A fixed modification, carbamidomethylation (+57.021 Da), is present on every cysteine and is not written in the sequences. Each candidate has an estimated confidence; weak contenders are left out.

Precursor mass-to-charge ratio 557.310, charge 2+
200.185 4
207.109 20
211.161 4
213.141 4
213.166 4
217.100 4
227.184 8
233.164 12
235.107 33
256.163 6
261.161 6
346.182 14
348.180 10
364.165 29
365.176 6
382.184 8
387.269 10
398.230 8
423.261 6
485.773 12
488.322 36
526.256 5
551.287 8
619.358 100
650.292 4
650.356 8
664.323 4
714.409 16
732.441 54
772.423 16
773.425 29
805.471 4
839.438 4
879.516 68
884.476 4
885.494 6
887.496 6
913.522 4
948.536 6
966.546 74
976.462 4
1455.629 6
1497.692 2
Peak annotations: [(387.269, "y3"), (488.322, "y4"), (619.358, "y5"), (732.441, "y6"), (879.516, "y7"), (966.546, "y8"), (235.107, "b2"), (948.536, "y8-H2O"), (217.100, "b2-H2O"), (364.165, "b3-H2O"), (207.109, "a2"), (233.164, "int. FL-CO"), (261.161, "int. FL")]
Possible sequences:
  FSFLMTLVR	near certain
Modifications: none; Elemental formula: C53H84N12O12S; Matched intensity: 67%; Bond coverage: 6 of 8; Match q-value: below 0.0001

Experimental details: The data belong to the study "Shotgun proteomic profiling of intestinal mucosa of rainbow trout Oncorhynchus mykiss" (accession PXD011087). Sample source (organism): Oncorhynchus mykiss. The sample: material: posterior intestinal mucosa; treatment: mock exposure (sterile tryptic soya broth); time: 3 days post exposure; extract: FASP tryptic digest. The peptides result from digestion with trypsin. Acquisition instrument: TripleTOF 5600.